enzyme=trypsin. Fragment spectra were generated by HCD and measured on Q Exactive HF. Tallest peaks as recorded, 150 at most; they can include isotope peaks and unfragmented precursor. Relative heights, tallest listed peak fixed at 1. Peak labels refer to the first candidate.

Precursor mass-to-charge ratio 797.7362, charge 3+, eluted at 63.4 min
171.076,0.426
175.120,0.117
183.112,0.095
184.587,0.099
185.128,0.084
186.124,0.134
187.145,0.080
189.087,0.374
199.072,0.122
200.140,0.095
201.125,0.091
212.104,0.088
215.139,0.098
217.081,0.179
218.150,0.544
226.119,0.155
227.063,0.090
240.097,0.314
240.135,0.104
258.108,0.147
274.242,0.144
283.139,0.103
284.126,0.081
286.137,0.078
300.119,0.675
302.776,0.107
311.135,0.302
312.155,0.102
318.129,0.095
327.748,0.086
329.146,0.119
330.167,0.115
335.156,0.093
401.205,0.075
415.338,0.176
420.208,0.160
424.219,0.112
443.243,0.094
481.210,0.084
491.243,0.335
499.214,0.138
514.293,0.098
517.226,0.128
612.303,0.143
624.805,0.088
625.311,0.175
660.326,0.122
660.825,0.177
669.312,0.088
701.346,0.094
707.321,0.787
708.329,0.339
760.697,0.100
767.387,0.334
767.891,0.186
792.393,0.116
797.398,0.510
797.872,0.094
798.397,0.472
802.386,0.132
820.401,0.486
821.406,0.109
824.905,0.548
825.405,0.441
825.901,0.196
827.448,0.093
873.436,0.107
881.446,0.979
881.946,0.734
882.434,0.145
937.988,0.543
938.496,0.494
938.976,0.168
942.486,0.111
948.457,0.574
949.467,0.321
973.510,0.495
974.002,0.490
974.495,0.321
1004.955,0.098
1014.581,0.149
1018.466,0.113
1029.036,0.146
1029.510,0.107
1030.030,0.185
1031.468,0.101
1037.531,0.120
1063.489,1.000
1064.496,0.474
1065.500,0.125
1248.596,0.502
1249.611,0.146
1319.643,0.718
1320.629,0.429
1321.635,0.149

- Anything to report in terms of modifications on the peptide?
  Yes, specifically carbamidomethylation on K12.

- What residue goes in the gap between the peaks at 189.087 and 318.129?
  They sit 129.042 apart, and that matches glutamate (E) (residue mass 129.043).

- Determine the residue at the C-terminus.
  The residue is lysine (K).

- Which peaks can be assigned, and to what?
  218.150: y(2) +AK; 420.208: y(4) +SD; 491.243: y(5) +A; 707.321: y(7) +SE; 820.401: y(8) +I; 948.457: y(10) +GA; 1063.489: y(11) +D; 1248.596: y(12) +K[+57.0215]; 624.805: y(12)^2; 1319.643: y(13) +A; 660.326: y(13)^2; 767.387: y(15)^2 +TI; 824.905: y(16)^2 +D; 881.446: y(17)^2 +L; 937.988: y(18)^2 +L; 973.510: y(19)^2 +A; 1037.531: y(20)^2 +Q; 189.087: b(2) +TS; 318.129: b(3) +E; 517.226: b(5) +QA; 200.140: y(2)-H2O; 201.125: y(2)-NH3; 802.386: y(8)-H2O; 873.436: y(9)-H2O; 171.076: b(2)-H2O; 300.119: b(3)-H2O; 499.214: b(5)-H2O; 612.303: b(6)-H2O; 185.128: internal AL; 187.145: internal TI-CO; 199.072: internal SE-H2O; 215.139: internal TI; 217.081: internal SE; 240.097: internal EQ-H2O; 258.108: internal EQ; 311.135: internal EQA-H2O; 312.155: internal LDT-H2O; 329.146: internal EQA; 330.167: internal LDT; 401.205: internal DTIA; 660.825: y(13)^2 13C; 708.329: y(7) 13C; 767.891: y(15)^2 13C; 821.406: y(8) 13C; 825.405: y(16)^2 13C; 825.901: y(16)^2 13C2; 881.946: y(17)^2 13C; 938.496: y(18)^2 13C; 949.467: y(10) 13C; 1064.496: y(11) 13C; 1065.500: y(11) 13C2

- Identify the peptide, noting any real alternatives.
  TSEQALLDTIAK[+57.0215]DGAISEASDAK (prob. 90%)

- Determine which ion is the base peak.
  The ion y(11) gives the peak at m/z 1063.489; it corresponds to the last 11 residues (DGAISEASDAK), charge 1+.

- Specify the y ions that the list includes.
  y2, y4, y5, y7, y8, y10, y11, y12, y13, y15, y16, y17, y18, y19 and y20.